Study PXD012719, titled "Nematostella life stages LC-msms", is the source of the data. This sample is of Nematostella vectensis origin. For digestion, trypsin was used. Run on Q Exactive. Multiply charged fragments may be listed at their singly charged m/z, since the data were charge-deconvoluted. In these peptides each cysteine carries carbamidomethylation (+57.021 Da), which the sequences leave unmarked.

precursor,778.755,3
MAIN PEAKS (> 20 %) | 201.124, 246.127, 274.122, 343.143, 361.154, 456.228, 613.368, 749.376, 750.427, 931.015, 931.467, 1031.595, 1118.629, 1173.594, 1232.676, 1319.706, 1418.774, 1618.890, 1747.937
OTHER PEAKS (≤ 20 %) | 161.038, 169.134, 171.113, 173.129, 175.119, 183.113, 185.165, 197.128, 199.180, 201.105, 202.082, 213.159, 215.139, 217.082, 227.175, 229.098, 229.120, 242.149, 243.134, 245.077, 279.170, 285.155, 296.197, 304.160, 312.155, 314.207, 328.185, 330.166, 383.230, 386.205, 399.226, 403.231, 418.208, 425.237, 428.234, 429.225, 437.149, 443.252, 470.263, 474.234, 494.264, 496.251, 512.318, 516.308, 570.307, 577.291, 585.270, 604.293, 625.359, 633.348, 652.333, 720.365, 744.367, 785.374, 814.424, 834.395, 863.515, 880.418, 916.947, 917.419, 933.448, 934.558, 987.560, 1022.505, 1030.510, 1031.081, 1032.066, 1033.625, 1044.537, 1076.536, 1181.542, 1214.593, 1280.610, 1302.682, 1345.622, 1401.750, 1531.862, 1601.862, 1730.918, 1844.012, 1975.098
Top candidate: CLSILESIVSNSPALHPLVER - 0.99
Chemical formula: C102H172N28O32S; Monoisotopic mass: 2333.2413 Da; Matched intensity: 71%; Bonds covered: 19 of 20; Organism: Nematostella vectensis; Measured neutral mass: 2333.243 Da
Peak labels: 175.12 y1, 304.16 y2, 403.23 y3, 516.31 y4, 613.37 y5, 750.43 y6, 863.52 y7, 934.56 y8, 1031.60 y9, 1118.63 y10, 1232.68 y11, 1319.71 y12, 1418.77 y13, 1531.86 y14, 1618.89 y15, 1747.94 y16, 931.02 y17++, 987.56 y18++, 1031.08 y19++, 274.12 b2, 361.15 b3, 474.23 b4, 386.21 y3-NH3, 1302.68 y12-NH3, 1401.75 y13-NH3, 1601.86 y15-NH3, 1730.92 y16-NH3, 1844.01 y17-NH3, 343.14 b3-H2O, 456.23 b4-H2O, 246.13 a2, 173.13 int. LS-CO, 183.11 int. LS-H2O, 185.17 int. IV-CO, 199.18 int. IL-CO, 201.12 int. LS, 202.08 int. SN, 213.16 int. IV, 215.14 int. LE-CO, 217.08 int. ES, 227.18 int. IL, 229.12 int. VE, 243.13 int. LE, 296.20 int. LSI-H2O, 312.16 int. LES-H2O, 314.21 int. LSI, 330.17 int. LES, 443.25 int. SILE